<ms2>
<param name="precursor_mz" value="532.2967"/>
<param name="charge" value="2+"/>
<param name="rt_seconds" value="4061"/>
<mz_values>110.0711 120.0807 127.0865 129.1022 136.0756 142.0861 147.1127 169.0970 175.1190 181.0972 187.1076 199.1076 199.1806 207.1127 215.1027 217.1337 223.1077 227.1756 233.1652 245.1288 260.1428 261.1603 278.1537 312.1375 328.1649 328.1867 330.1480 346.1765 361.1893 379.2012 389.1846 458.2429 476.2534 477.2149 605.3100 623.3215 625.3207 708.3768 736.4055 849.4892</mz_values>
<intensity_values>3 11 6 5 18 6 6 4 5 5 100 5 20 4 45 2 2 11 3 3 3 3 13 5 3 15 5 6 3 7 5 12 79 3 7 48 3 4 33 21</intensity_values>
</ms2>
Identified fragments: immonium F at 120.0807, y1-H2O at 129.1022, y1 at 147.1127, internal PT-H2O at 181.0972, a2 at 187.1076, internal PT at 199.1076, internal IL-CO at 199.1806, b2 at 215.1027, internal FP-CO at 217.1337, internal IL at 227.1756, internal LF-CO at 233.1652, internal FP at 245.1288, y2-H2O at 260.1428, internal LF at 261.1603, y2 at 278.1537, internal PTM-H2O at 312.1375, internal FPT-H2O at 328.1649, b3 at 328.1867, internal PTM at 330.1480, internal FPT at 346.1765, y3-H2O at 361.1893, y3 at 379.2012, y4-H2O at 458.2429, y4 at 476.2534, internal FPTM at 477.2149, y5-H2O at 605.3100, y5 at 623.3215, y6 at 736.4055, y7 at 849.4892
Top hit: DVILFPTMK (almost certain, 99%)
Mods: none; Formula: C50H82N10O13S; Theoretical neutral mass: 1062.5784 Da; Precursor error: +0.5 ppm; Intensity explained: 89%; Cleavages seen: 7 of 8; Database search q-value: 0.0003; Neutral mass: 1062.579 Da; Residues whose order the peaks leave open: D1-V2

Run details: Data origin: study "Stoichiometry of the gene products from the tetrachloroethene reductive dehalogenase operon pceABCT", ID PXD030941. The sample derives from Dehalobacter restrictus. Digestion was done with trypsin. Measured on Orbitrap Exploris 480 (HCD).